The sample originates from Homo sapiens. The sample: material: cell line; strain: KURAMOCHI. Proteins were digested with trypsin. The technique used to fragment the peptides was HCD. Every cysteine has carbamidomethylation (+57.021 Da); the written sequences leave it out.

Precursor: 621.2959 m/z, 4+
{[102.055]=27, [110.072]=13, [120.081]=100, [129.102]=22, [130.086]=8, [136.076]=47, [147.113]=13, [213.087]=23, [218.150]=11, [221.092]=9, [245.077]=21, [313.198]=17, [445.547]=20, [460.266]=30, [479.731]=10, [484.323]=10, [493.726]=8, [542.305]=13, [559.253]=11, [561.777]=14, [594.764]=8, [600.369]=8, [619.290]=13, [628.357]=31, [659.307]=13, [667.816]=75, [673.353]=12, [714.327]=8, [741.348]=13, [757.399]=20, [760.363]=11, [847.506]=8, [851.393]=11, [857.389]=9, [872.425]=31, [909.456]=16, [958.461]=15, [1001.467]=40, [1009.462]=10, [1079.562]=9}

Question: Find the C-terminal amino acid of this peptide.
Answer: K, lysine.

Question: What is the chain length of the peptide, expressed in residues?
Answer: 21 residues.

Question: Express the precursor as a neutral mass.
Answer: 2481.154 Da, which is the difference m/z − 1.00728 multiplied by 4.

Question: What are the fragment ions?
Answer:
- 147.113: y1
- 218.150: y2
- 714.327: y6
- 851.393: y7
- 1009.462: y9
- 561.777: y10^2
- 619.290: y11^2
- 667.816: y12^2
- 445.547: y12^3
- 741.348: y13^2
- 313.198: b2
- 460.266: b3
- 628.357: b5
- 757.399: b6
- 872.425: b7
- 1001.467: b8
- 130.086: y1-NH3
- 659.307: y12-NH3^2
- 129.102: a1
- 213.087: PD internal
- 245.077: ED internal
- 102.055: immonium E
- 110.072: immonium H
- 120.081: immonium F

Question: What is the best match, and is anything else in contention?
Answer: [Carbamyl]-LRFPAEDEFPDLSAHNNHMAK
ID confidence: 99%
Not ruled out: none found

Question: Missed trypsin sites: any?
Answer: Yes: after R2 (1 in all).